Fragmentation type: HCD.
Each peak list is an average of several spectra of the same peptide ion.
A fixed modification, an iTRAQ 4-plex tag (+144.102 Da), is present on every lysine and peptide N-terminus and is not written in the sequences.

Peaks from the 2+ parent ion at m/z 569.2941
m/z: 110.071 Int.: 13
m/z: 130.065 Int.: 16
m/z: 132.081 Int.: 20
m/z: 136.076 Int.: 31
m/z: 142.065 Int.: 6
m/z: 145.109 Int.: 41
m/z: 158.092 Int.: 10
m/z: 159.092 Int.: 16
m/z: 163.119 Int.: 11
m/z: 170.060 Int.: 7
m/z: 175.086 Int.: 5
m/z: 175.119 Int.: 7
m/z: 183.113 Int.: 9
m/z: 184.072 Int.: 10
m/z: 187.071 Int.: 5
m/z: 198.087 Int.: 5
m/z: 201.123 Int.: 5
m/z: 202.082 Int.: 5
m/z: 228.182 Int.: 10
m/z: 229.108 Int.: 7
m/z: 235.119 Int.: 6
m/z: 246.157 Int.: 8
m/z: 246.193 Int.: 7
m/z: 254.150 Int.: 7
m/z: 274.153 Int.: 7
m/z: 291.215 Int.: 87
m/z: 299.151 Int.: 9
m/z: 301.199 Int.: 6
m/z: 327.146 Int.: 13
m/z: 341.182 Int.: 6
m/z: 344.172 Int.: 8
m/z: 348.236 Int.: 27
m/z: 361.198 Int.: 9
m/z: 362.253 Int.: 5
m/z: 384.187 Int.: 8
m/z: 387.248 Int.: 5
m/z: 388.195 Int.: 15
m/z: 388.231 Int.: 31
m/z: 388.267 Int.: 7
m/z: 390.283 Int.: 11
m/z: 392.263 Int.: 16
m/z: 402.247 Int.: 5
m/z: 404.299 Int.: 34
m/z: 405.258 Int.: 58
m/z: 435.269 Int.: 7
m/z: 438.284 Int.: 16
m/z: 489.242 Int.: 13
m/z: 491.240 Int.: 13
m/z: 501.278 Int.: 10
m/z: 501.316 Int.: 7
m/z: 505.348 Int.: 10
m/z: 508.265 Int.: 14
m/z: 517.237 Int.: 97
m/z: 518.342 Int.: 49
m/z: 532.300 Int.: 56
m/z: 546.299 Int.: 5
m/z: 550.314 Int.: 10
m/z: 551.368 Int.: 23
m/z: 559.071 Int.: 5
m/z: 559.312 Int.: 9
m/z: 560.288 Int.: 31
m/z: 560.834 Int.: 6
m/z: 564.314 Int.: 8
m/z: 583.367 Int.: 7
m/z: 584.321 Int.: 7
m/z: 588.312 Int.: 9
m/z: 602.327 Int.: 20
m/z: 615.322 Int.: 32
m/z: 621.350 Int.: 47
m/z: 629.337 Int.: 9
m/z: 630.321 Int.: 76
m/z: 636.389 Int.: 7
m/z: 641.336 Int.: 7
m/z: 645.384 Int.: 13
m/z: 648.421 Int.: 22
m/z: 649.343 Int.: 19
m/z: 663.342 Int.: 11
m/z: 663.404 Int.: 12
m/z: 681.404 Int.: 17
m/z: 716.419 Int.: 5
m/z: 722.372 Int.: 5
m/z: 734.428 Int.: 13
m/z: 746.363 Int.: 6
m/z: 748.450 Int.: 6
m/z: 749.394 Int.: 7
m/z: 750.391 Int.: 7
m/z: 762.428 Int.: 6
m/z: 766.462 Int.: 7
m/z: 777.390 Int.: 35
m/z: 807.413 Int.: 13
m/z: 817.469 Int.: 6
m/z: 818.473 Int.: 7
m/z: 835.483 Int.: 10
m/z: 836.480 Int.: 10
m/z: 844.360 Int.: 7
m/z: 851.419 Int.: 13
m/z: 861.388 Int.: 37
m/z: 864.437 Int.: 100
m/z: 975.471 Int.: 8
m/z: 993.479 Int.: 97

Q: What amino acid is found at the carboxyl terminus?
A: It is arginine (R).

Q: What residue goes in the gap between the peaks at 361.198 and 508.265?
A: The two peaks differ by 147.067; this matches phenylalanine (F), residue mass 147.068.

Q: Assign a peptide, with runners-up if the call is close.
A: EGGEIFWR
Posterior probability: 99%

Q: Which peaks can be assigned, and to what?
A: 175.119 y1, 361.198 y2, 508.265 y3, 621.350 y4, 750.391 y5, 807.413 y6, 864.437 y7, 274.153 b1, 388.195 b3, 517.237 b4, 630.321 b5, 777.390 b6, 158.092 y1-NH3, 344.172 y2-NH3, 491.240 y3-NH3, 246.157 a1, 489.242 a4, 602.327 a5, 749.394 a6, 560.288 prec-H2O++, 159.092 immonium W, 145.109 cleaved tag

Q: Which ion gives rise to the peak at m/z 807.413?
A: m/z 807.413 = y6; the last 6 residues (GEIFWR), charge 1+.

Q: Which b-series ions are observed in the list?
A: b1, b3, b4, b5 and b6.

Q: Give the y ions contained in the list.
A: y1, y2, y3, y4, y5, y6 and y7.